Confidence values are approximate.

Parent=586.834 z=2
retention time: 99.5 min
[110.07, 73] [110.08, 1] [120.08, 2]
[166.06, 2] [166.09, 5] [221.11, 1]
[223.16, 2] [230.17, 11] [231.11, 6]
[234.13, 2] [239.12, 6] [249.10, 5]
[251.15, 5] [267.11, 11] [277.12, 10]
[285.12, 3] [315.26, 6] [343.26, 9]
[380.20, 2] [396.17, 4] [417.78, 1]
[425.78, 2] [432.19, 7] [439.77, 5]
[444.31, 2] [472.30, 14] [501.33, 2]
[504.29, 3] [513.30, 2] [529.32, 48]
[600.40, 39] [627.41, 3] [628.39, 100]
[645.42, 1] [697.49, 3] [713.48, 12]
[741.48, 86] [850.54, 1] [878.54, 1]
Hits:
- [+229.1629]-IEGVLHEF	99%
Monoisotopic mass: 1171.6440 Da; Intensity explained: 94%; Bonds covered: 7 of 7; Source protein: DNA-directed RNA polymerase subunit alpha (rpoA, B8G1Z4); Species: Desulfitobacterium hafniense; Precursor neutral mass: 1171.653 Da; Cleavage: one end was not made by the enzyme
Assigned peaks:
110.07: Imm-H
120.08: Imm-F
166.09: y1
223.16: int(LH-CO)
230.17: whole tag
239.12: int(HE-CO)
249.10: int(HE-H2O)
251.15: int(LH)
267.11: int(HE)
277.12: y2-H2O
315.26: a1
343.26: b1
380.20: int(LHE)
432.19: y3
439.77: b6++
444.31: a2
472.30: b2
501.33: a3
504.29: b7++
529.32: b3
600.40: a4
628.39: b4
713.48: a5
741.48: b5
850.54: a6
878.54: b6

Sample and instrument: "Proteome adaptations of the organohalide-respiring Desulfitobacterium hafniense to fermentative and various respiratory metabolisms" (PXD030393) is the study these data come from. The sample was prepared from Desulfitobacterium hafniense DCB-2. Sample details: strain: DCB-2; material: cells; extract: OFF-Gel peptide fraction; fraction: 02. Protease: trypsin. Data were collected with HCD fragmentation on Orbitrap Fusion Lumos.